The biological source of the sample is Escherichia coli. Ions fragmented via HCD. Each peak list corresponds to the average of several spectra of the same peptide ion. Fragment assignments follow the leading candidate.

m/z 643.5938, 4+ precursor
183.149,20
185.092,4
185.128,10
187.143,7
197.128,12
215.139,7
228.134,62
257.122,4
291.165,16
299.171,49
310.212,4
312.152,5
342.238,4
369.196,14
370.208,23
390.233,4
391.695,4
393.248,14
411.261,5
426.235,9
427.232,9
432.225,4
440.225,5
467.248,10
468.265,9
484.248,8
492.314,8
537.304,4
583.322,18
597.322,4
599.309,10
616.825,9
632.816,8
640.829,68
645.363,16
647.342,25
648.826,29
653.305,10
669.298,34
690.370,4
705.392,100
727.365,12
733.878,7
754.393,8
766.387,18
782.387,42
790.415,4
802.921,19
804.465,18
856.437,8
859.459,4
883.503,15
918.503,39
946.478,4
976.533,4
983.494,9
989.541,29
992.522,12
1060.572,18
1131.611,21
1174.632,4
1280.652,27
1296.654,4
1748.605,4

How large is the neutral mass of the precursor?
(m/z − 1.00728) × 4 = 2570.346 Da.

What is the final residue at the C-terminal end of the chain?
Arginine (R).

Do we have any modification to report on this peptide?
Yes: oxidation on M4.

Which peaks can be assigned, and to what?
369.196 = y3 +GHR, 468.265 = y4 +V, 599.309 = y5 +M, 727.365 = y6 +Q, 983.494 = y8 +QQ, 1280.652 = y11 +PSL, 640.829 = y11++, 690.370 = y12++ +V, 733.878 = y13++ +S, 790.415 = y14++ +L, 597.322 = y16+++ +PL, 669.298 = b6, 782.387 = b7 +L, 391.695 = b7++, 440.225 = b8++ +P, 992.522 = b9 +L, 1174.632 = b11-H2O, 754.393 = a7, 370.208 = internal LQQ, 411.261 = internal PLLS, 426.235 = internal PSLQ

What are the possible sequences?
HIGM[+15.9949]VDLPLLSVPSLQQQMVGHR [0.99]

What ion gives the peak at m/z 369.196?
mz=369.196; ion=y3; description=the last 3 residues (GHR), charge 1+

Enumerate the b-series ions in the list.
b6, b7, b8 and b9.